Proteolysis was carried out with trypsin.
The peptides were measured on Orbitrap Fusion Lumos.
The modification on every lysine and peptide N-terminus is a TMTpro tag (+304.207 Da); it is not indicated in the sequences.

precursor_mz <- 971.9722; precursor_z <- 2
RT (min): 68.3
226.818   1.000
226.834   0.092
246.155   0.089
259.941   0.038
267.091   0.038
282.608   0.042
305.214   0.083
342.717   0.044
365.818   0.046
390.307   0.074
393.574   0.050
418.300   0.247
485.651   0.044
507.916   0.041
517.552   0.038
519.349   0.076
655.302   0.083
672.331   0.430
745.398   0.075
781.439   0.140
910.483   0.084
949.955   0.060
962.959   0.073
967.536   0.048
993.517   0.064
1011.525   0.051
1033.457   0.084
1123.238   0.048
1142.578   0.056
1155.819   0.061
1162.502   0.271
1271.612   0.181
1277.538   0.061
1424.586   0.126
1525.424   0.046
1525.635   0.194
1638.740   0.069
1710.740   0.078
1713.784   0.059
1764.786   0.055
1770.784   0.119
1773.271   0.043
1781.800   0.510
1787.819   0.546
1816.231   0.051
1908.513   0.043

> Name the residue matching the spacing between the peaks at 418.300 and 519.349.
The gap equals 101.049 and corresponds to threonine (T), which has a residue mass of 101.048.

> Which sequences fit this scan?
* LTFDETMEPAEEAR | 99%

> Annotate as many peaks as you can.
* 246.155 = y2
* 672.331 = y6
* 1033.457 = y9
* 1162.502 = y10
* 1277.538 = y11
* 1424.586 = y12
* 1525.635 = y13
* 418.300 = b1
* 519.349 = b2
* 781.439 = b4
* 910.483 = b5
* 1011.525 = b6
* 1142.578 = b7
* 1271.612 = b8
* 655.302 = y6-17
* 993.517 = b6-18
* 390.307 = a1
* 962.959 = parent-18(2+)
* 305.214 = intact tag

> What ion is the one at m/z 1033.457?
Ion y9 is the peak at m/z 1033.457: the last 9 residues (TMEPAEEAR), charge 1+.

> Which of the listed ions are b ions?
b1, b2, b4, b5, b6, b7 and b8.

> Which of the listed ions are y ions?
y2, y6, y9, y10, y11, y12 and y13.